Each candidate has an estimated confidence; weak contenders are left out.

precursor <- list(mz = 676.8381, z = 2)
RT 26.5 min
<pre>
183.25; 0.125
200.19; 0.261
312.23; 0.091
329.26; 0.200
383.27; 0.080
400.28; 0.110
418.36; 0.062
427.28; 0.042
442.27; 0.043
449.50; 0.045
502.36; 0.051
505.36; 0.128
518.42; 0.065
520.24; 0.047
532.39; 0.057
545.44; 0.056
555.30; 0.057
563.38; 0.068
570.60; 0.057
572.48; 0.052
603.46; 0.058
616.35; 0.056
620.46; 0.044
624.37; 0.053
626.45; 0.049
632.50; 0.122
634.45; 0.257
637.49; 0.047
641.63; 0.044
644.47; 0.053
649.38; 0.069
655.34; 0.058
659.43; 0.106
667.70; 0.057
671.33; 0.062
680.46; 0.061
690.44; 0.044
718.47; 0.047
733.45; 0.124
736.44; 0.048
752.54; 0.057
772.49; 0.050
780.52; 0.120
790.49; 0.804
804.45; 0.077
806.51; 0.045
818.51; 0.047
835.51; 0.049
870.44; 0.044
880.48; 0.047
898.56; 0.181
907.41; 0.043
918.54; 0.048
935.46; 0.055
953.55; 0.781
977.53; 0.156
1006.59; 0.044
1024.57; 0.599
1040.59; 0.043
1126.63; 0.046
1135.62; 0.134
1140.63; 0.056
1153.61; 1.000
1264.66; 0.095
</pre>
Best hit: AQEAYGVESSIAK (99%)
Calculated mass: 1351.6620 Da; Error: -0.2 ppm; Explained intensity: 69%; Cleavages seen: 9 of 12; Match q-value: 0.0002; Neutral mass: 1351.662 Da
Fragment matches: 418.36 y4, 505.36 y5 +S, 634.45 y6 +E, 733.45 y7 +V, 790.49 y8 +G, 953.55 y9 +Y, 1024.57 y10 +A, 1153.61 y11 +E, 200.19 b2 +AQ, 329.26 b3 +E, 400.28 b4 +A, 563.38 b5 +Y, 620.46 b6 +G, 935.46 b9 +VES, 1135.62 b11 +SI, 616.35 y6-H2O, 772.49 y8-H2O, 1006.59 y10-H2O, 1264.66 y12-NH3, 632.50 y12-H2O(2+), 183.25 b2-NH3, 312.23 b3-NH3, 383.27 b4-NH3, 545.44 b5-H2O, 918.54 b9-NH3

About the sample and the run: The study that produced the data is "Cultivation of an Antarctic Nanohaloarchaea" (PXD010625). Proteins were digested with trypsin. Run on Orbitrap Fusion Lumos. Fragment m/z values are accurate only to about 0.5.